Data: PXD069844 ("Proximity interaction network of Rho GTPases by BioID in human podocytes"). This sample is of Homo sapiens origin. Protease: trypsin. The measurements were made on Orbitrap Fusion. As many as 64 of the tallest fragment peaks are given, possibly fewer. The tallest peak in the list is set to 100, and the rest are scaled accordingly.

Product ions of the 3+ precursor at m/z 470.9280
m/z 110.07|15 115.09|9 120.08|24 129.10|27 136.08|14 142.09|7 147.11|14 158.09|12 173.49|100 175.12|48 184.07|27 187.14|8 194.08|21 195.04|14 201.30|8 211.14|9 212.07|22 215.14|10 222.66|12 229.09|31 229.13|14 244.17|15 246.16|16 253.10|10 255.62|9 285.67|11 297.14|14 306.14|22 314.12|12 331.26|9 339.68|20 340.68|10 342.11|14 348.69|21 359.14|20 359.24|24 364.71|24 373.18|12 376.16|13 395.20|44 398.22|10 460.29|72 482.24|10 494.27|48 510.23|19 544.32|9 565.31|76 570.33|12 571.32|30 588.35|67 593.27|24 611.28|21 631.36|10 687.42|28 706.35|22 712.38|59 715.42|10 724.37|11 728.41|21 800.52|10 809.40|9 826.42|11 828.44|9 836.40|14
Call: (fo)-TKDHTLVQTIAR
Conf.: 90%
Mods: formylation on the N-terminus | Molecular formula: C60H103N19O20 | Explained intensity: 37% | Cleavages seen: 9 of 11 | From protein: Ribosomal RNA processing protein 1 homolog B (RRP1B, Q14684) | Residues: 203-214 | Observed mass: 1409.762 Da
Labelled peaks:
m/z 460.29: y4
m/z 588.35: y5
m/z 175.12: y1
m/z 571.32: y5-NH3
m/z 687.42: y6
m/z 359.24: y3
m/z 593.27: b5-H2O
m/z 706.35: b6-H2O
m/z 306.14: b5²⁺
m/z 611.28: b5
m/z 510.23: b4
m/z 246.16: y2
m/z 110.07: Imm-H
m/z 229.13: y2-NH3
m/z 297.14: b5-H2O²⁺
m/z 373.18: b3
m/z 158.09: y1-NH3
m/z 570.33: y5-H2O
m/z 285.67: y5-H2O²⁺
m/z 724.37: b6
m/z 482.24: a4
m/z 255.62: b4²⁺